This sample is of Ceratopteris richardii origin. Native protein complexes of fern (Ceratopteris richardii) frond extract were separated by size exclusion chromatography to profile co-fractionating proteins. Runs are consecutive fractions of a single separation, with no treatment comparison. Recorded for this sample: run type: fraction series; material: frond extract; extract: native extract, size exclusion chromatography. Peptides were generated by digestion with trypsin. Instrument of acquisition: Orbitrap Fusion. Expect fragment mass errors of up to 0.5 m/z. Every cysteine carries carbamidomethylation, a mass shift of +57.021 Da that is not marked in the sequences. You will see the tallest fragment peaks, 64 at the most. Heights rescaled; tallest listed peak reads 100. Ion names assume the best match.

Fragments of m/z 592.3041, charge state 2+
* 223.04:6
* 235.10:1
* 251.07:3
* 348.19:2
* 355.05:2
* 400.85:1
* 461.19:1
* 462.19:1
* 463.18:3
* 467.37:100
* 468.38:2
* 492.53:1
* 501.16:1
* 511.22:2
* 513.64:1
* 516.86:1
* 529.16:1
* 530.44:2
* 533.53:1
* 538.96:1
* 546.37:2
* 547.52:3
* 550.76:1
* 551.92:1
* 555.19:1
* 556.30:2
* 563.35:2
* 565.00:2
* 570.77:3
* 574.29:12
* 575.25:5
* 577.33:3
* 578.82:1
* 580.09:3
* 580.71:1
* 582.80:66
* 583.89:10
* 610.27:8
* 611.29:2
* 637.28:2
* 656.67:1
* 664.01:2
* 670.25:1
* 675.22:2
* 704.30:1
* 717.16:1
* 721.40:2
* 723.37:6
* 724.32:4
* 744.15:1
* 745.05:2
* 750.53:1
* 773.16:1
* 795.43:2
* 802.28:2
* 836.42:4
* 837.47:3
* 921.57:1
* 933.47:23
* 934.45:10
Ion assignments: 463.18 = y4; 610.27 = y5; 723.37 = y6; 933.47 = y8; 467.37 = y8^2+; 251.07 = b2; 574.29 = b5; 721.40 = b6; 223.04 = a2; 582.80 = p-18^2+; 575.25 = b5 isotope; 611.29 = y5 isotope; 934.45 = y8 isotope
Suggested sequence: SYPILFDNSK - very high, 99%
Mass error: +1.3 ppm
Backbone bonds with an ion: 4 of 9
Residues whose order the peaks leave open: S1-Y2, P3-I4, D7-K10